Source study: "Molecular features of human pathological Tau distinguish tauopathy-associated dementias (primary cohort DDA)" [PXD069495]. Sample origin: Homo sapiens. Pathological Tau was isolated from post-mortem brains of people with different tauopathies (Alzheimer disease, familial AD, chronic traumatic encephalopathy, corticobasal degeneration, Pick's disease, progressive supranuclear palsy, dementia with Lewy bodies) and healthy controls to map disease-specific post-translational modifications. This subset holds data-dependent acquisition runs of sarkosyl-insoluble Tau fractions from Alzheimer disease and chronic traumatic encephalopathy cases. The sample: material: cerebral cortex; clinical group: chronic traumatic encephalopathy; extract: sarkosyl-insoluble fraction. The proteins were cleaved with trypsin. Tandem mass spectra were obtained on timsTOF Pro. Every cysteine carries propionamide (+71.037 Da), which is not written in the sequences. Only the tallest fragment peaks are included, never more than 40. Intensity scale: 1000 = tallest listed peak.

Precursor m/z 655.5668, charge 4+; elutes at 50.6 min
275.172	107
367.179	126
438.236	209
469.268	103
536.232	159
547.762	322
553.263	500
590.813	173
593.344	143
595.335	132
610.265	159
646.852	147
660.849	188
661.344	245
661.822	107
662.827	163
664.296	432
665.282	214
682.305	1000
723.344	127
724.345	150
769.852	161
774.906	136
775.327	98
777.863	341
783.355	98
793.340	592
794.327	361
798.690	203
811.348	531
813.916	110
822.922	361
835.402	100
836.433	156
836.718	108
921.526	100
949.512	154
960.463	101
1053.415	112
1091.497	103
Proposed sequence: LLTQHENIKNEIDN[-17.0265]YEEDYQK (favoured, 70%); or none of these (outside chance, 30%)
What each peak is:
m/z 275.17: y2
m/z 438.24: y3
m/z 553.26: y4
m/z 682.31: y5
m/z 811.35: y6
m/z 593.34: b5
m/z 836.43: b7
m/z 949.51: b8
m/z 660.85: b11^2+
m/z 774.91: b13^2+
m/z 1091.50: b18^2+
m/z 536.23: y4-17
m/z 664.30: y5-18
m/z 665.28: y5-17
m/z 793.34: y6-18
m/z 794.33: y6-17
m/z 1053.42: y8-18
m/z 960.46: b16-18^2+